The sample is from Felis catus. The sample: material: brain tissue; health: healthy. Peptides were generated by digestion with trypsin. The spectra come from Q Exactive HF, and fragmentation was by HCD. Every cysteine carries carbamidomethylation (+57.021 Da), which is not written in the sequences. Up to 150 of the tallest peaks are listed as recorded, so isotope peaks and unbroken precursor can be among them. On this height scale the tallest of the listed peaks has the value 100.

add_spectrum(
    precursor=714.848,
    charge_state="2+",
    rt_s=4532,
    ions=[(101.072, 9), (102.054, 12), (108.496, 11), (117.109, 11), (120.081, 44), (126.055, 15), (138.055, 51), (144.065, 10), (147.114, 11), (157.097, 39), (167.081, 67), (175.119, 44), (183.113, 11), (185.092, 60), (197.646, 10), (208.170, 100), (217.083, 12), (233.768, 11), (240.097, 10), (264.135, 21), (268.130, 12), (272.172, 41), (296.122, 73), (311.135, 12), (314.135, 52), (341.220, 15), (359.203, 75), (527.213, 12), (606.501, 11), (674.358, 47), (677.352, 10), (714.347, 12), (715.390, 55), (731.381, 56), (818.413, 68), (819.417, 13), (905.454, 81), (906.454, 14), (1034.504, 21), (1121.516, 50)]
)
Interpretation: [-17.0265]-QVPSESSGPAFSPR (0.99)
Modified residues: cyclisation to pyroglutamate on the N-terminus | Chemical formula: C62H93N17O22 | Calculated monoisotopic mass: 1427.6681 Da | Bond coverage: 9 of 13 | Protein: MPN domain-containing protein (ABRAXAS2, A0ABI7WNM6) | Position in protein: 294-307 | Precursor neutral mass: 1427.681 Da | Order not fixed by the main ion series: Q1-P3, P9-F11
Peak identities: 905.45 y9 | 359.20 y3 | 296.12 internal-PSE-H2O | 818.41 y8 | 167.08 internal-PS-H2O | 185.09 internal-PS | 731.38 y7 | 314.14 internal-PSE | 1121.52 y11 | 674.36 y6 | 120.08 immonium F | 175.12 y1 | 272.17 y2 | 157.10 internal-PS-CO | 1034.50 y10 | 906.45 y9+i | 819.42 y8+i | 217.08 internal-SE | 102.05 immonium E | 183.11 a2 | 101.07 immonium Q